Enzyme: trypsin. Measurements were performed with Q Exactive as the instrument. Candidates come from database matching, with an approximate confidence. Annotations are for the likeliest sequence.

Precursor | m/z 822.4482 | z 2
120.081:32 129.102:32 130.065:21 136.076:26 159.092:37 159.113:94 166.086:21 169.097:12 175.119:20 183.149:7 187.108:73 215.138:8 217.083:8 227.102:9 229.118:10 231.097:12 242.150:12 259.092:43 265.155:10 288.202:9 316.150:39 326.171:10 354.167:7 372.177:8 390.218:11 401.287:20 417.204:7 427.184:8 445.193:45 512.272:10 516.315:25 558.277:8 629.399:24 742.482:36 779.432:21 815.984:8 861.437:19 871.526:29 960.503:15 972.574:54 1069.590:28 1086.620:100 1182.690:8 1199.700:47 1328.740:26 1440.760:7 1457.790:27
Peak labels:
175.119 → y1
288.202 → y2
401.287 → y3
516.315 → y4
629.399 → y5
742.482 → y6
871.526 → y7
972.574 → y8
1086.620 → y9
1199.700 → y10
1328.740 → y11
1457.790 → y12
187.108 → b2
316.150 → b3
445.193 → b4
558.277 → b5
1069.590 → y9-NH3
1440.760 → y12-NH3
169.097 → b2-H2O
427.184 → b4-H2O
159.113 → a2
229.118 → int. VE
231.097 → int. TE
259.092 → int. EE
354.167 → int. EEL-H2O
372.177 → int. EEL
Top candidate: SVEELNTELLN[Deamidated]LLR - 99%
PTMs: deamidation on N11
Elemental formula: C71H122N18O26
Monoisotopic mass: 1642.8778 Da
Explained intensity: 71%
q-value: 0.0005
Order taken from the database: S1-V2